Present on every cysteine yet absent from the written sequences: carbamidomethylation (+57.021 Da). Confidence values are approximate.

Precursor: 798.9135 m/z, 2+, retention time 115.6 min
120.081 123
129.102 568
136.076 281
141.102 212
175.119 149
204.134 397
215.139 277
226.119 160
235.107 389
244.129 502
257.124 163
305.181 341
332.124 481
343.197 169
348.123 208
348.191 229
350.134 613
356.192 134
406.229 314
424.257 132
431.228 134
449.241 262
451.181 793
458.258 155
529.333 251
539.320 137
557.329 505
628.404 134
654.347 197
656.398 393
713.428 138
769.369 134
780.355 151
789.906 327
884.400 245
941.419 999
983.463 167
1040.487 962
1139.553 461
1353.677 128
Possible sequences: unknown
Observed mass: 1595.812 Da

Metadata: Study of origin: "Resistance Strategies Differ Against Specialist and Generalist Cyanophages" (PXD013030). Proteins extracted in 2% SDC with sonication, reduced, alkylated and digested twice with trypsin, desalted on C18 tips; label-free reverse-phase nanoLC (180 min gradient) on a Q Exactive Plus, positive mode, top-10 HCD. The sample: organism: Synechococcus; treatment: cyanophage infection. enzyme=trypsin. The fragments were produced by HCD.